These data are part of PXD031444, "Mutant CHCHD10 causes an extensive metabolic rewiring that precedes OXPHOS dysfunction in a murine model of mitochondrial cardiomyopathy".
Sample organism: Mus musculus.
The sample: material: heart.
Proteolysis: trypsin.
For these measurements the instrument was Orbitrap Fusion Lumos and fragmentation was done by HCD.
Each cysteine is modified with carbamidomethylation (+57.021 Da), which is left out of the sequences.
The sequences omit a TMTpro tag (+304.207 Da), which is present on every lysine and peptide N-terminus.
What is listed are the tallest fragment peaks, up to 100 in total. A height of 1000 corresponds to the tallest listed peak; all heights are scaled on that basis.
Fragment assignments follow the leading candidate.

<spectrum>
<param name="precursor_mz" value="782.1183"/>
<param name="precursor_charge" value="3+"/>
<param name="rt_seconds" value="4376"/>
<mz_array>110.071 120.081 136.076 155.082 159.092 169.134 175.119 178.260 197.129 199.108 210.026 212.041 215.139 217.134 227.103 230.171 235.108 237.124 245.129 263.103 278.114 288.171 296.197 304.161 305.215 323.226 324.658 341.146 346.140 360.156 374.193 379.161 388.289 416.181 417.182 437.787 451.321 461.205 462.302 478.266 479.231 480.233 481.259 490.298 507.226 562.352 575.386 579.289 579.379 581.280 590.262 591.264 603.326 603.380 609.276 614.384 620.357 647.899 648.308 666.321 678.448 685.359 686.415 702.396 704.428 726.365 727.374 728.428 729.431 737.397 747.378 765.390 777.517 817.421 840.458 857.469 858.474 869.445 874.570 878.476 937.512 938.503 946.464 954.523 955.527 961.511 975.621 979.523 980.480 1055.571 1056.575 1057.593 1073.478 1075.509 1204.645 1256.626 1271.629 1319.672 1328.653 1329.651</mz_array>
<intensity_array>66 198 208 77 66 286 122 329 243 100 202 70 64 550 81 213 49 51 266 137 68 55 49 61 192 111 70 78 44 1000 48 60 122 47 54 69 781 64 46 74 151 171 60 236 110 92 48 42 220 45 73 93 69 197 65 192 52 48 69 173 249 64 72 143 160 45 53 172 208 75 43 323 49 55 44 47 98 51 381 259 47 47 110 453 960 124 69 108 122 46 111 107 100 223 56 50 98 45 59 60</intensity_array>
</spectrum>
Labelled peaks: 451.321 = y1, 874.570 = y5, 765.390 = b4, 878.476 = b5, 678.448 = y3, 579.379 = y2, 136.076 = Y immonium, 305.215 = intact tag, 666.321 = b3, 961.511 = b6-H2O, 979.523 = b6, 562.352 = y2-NH3, 737.397 = a4, 975.621 = y6, 437.787 = y5^2, 648.308 = b3-H2O, 379.161 = int. TYN, 1256.626 = b8, 777.517 = y4, 296.197 = int. PVV, 747.378 = b4-H2O, 579.289 = b2
Proposed sequence: CNSVLTYNLTPVVQK (prob. 90%)
Precursor mass error: +9.1 ppm; Bond coverage: 12 of 14; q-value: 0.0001; From protein: Lysosome-associated membrane glycoprotein 2 (Lamp2, P17047); Neutral mass: 2343.333 Da; Order taken from the database: C1-N2, Y7-N8